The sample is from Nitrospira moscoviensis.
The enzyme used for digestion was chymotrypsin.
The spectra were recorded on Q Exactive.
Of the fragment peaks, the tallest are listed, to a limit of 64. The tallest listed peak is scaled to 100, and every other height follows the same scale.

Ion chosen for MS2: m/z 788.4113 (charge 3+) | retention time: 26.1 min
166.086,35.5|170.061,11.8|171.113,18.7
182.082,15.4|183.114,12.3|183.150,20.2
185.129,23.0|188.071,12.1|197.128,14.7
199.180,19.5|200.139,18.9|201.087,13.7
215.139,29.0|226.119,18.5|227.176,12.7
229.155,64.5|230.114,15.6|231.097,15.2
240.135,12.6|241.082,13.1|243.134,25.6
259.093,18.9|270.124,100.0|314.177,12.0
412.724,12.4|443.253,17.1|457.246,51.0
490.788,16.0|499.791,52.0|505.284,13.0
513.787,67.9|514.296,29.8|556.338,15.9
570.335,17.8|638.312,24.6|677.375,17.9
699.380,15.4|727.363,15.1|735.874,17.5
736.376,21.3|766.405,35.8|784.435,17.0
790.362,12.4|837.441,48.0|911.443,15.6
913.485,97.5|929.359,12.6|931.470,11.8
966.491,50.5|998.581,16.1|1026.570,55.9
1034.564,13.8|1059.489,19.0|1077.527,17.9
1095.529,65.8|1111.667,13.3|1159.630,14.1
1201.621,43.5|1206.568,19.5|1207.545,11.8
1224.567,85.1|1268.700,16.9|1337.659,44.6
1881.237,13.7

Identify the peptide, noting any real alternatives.
AGTKRQAAEILEEEAKRANMF (0.99)

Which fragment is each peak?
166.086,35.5 [y1]|170.061,11.8 [?]|171.113,18.7 [?]
182.082,15.4 [?]|183.114,12.3 [?]|183.150,20.2 [?]
185.129,23.0 [?]|188.071,12.1 [?]|197.128,14.7 [?]
199.180,19.5 [IL-CO internal]|200.139,18.9 [AK internal]|201.087,13.7 [AE internal]
215.139,29.0 [EI-CO internal]|226.119,18.5 [?]|227.176,12.7 [IL internal]
229.155,64.5 [?]|230.114,15.6 [b3]|231.097,15.2 [EE-CO internal]
240.135,12.6 [?]|241.082,13.1 [EE-H2O internal]|243.134,25.6 [EI internal]
259.093,18.9 [EE internal]|270.124,100.0 [?]|314.177,12.0 [?]
412.724,12.4 [?]|443.253,17.1 [?]|457.246,51.0 [b9(2+)]
490.788,16.0 [?]|499.791,52.0 [?]|505.284,13.0 [?]
513.787,67.9 [b10(2+)]|514.296,29.8 [?]|556.338,15.9 [?]
570.335,17.8 [b11(2+)]|638.312,24.6 [y5]|677.375,17.9 [?]
699.380,15.4 [b13(2+)]|727.363,15.1 [?]|735.874,17.5 [?]
736.376,21.3 [?]|766.405,35.8 [y6]|784.435,17.0 [b8]
790.362,12.4 [?]|837.441,48.0 [y7]|911.443,15.6 [?]
913.485,97.5 [b9]|929.359,12.6 [?]|931.470,11.8 [?]
966.491,50.5 [y8]|998.581,16.1 [a10]|1026.570,55.9 [b10]
1034.564,13.8 [?]|1059.489,19.0 [?]|1077.527,17.9 [y9-H2O]
1095.529,65.8 [y9]|1111.667,13.3 [?]|1159.630,14.1 [?]
1201.621,43.5 [?]|1206.568,19.5 [y10-H2O]|1207.545,11.8 [y10-NH3]
1224.567,85.1 [y10]|1268.700,16.9 [b12]|1337.659,44.6 [y11]
1881.237,13.7 [?]

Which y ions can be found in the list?
y1, y5, y6, y7, y8, y9, y10 and y11.

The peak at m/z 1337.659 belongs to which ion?
Peak m/z 1337.659 -> y11: the last 11 residues (LEEEAKRANMF), charge 1+.